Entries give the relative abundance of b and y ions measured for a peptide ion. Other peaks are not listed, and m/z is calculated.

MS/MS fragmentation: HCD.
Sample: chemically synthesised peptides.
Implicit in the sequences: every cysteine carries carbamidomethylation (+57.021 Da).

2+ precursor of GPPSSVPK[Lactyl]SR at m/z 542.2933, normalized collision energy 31
155.081 (72) (b(2))
175.119 (21) (y(1))
252.134 (8) (b(3))
262.151 (3) (y(2))
373.214 (5) (y(6)²⁺)
426.198 (4) (b(5))
462.267 (6) (y(3))
465.256 (7) (y(8)²⁺)
513.783 (12) (y(9)²⁺)
525.267 (24) (b(6))
559.320 (42) (y(4))
658.388 (8) (y(5))
745.420 (13) (y(6))
822.436 (5) (b(8))
832.452 (18) (y(7))
909.468 (1) (b(9))
929.505 (100) (y(8))

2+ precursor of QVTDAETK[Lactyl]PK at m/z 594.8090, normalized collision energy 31
147.113 (84) (y(1))
228.134 (28) (b(2))
244.166 (94) (y(2))
329.182 (60) (b(3))
444.209 (5) (b(4))
444.282 (30) (y(3))
481.245 (2) (y(8)²⁺)
521.756 (2) (b(9)²⁺)
530.780 (5) (y(9)²⁺)
545.329 (88) (y(4))
674.372 (38) (y(5))
745.409 (77) (y(6))
860.436 (27) (y(7))
961.484 (100) (y(8))
1042.505 (2) (b(9))
1060.552 (50) (y(9))

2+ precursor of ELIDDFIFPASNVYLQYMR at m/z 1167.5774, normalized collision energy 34
175.119 (24) (y(1))
243.134 (16) (b(2))
710.365 (9) (y(5))
733.340 (9) (b(6))
873.429 (10) (y(6))
1341.662 (100) (y(11))
1488.730 (65) (y(12))
1601.814 (18) (y(13))

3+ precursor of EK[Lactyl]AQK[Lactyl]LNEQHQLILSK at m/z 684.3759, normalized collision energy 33
147.113 (76) (y(1))
234.145 (100) (y(2))
330.166 (59) (b(2))
347.229 (83) (y(3))
401.203 (15) (b(3))
419.761 (7) (y(7)²⁺)
460.313 (23) (y(4))
529.262 (7) (b(4))
548.311 (7) (y(9)²⁺)
573.397 (25) (y(5))
605.333 (38) (y(10)²⁺)
661.875 (46) (y(11)²⁺)
701.456 (24) (y(6))
761.933 (54) (y(12)²⁺)
825.962 (7) (y(13)²⁺)
838.515 (34) (y(7))
861.481 (57) (y(14)²⁺)
966.573 (18) (y(8))
1095.616 (20) (y(9))
1209.659 (45) (y(10))
1322.743 (27) (y(11))
1522.859 (14) (y(12))

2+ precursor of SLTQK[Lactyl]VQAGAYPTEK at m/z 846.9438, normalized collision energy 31
147.113 (11) (y(1))
201.123 (35) (b(2))
276.155 (9) (y(2))
302.171 (11) (b(3))
429.240 (5) (b(7)²⁺)
430.230 (24) (b(4))
474.256 (100) (y(4))
482.740 (1) (y(9)²⁺)
493.269 (1) (b(9)²⁺)
610.320 (1) (b(11)²⁺)
630.346 (21) (b(5))
637.319 (24) (y(5))
658.846 (1) (b(12)²⁺)
708.356 (5) (y(6))
729.414 (8) (b(6))
746.886 (3) (y(13)²⁺)
765.378 (33) (y(7))
803.428 (7) (y(14)²⁺)
836.415 (34) (y(8))
857.473 (1) (b(7))
928.510 (4) (b(8))
964.473 (41) (y(9))
985.531 (1) (b(9))
1056.568 (1) (b(10))
1063.542 (43) (y(10))
1219.632 (2) (b(11))
1263.658 (15) (y(11))
1391.717 (4) (y(12))
1492.764 (2) (y(13))

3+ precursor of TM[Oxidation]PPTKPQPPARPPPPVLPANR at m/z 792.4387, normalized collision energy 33
175.119 (9) (y(1))
249.090 (24) (b(2))
346.143 (2) (b(3))
432.259 (3) (y(8)²⁺)
457.252 (3) (y(4))
480.785 (2) (y(9)²⁺)
529.311 (5) (y(10)²⁺)
691.407 (2) (y(13)²⁺)
708.377 (4) (b(13)²⁺)
739.933 (17) (y(14)²⁺)
766.457 (2) (y(7))
852.489 (95) (y(16)²⁺)
863.510 (2) (y(8))
916.536 (12) (y(17)²⁺)
960.032 (1) (b(18)²⁺)
967.060 (12) (y(18)²⁺)
1015.587 (48) (y(19)²⁺)
1057.615 (17) (y(10))
1064.113 (100) (y(20)²⁺)